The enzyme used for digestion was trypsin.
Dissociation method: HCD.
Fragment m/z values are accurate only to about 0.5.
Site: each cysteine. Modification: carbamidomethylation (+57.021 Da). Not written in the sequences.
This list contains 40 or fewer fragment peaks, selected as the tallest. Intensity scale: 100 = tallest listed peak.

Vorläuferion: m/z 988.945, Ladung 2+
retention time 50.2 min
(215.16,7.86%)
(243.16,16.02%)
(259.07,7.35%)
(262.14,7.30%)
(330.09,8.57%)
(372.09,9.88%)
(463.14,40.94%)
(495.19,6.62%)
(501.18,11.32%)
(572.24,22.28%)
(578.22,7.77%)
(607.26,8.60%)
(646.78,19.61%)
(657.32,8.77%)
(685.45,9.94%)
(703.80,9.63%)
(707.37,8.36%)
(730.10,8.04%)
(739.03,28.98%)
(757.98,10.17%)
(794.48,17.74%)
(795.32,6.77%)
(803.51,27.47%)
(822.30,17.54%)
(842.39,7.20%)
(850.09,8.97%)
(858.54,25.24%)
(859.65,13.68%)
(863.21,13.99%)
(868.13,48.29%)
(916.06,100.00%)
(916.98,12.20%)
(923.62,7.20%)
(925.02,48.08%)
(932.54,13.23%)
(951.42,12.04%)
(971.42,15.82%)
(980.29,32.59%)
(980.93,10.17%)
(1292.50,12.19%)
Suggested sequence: LEEEALHEYREDSNDK - 0.99
Monoisotopic mass: 1975.8759 Da; Intensity explained: 78%; Order taken from the database: S13-N14
Labelled peaks: a2 (215.16) | b2 (243.16) | y2 (262.14) | b3 (372.09) | y4 (463.14) | b4 (501.18) | b5 (572.24) | y5 (578.22) | y10^2+ (646.78) | a6 (657.32) | b6 (685.45) | y11^2+ (703.80) | y6 (707.37) | y12^2+ (739.03) | b12^2+ (757.98) | y13-H2O^2+ or a7 (794.48) | y13^2+ (803.51) | b7 (822.30) | b14^2+ (858.54) | y7 (863.21) | y14^2+ (868.13) | b15^2+ (916.06) | y15^2+ (932.54) | b8 (951.42) | precursor-H2O^2+ (980.29) | precursor-NH3^2+ (980.93) | y10 (1292.50)